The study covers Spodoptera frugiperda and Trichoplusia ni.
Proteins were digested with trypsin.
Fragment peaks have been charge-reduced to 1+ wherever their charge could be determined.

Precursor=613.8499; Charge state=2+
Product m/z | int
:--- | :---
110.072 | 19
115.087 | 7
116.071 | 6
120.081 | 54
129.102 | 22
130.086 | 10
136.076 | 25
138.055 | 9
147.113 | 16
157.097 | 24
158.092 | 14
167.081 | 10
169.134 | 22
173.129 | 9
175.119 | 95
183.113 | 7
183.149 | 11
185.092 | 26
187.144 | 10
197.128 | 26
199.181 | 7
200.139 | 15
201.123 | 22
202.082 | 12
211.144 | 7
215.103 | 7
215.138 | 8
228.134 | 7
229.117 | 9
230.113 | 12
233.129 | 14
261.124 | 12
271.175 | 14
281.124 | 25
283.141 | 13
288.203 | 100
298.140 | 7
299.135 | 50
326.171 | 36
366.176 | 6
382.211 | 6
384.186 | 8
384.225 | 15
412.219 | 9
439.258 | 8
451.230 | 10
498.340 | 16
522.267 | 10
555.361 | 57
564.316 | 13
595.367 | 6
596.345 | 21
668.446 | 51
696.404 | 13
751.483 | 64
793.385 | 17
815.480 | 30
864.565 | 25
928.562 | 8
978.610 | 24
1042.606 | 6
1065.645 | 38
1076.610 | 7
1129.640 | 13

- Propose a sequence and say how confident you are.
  {"PSNIM[Oxidation]LGPLIR": "very strong"}

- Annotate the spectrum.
  157.097 a2, 158.092 y1-NH3, 167.081 b2-H2O, 175.119 y1, 183.149 internal PL-CO, 185.092 b2, 200.139 internal NI-CO, 202.082 internal SN, 211.144 internal PL, 228.134 internal NI, 261.124 internal IM[Oxidation], 271.175 y2-NH3, 281.124 b3-H2O, 288.203 y2, 299.135 b3, 384.225 a4, 412.219 b4, 498.340 y4, 555.361 y5, 668.446 y6, 751.483 y7-CH4SO, 815.480 y7, 864.565 y8-CH4SO, 928.562 y8, 978.610 y9-CH4SO, 1042.606 y9, 1065.645 y10-CH4SO, 1129.640 y10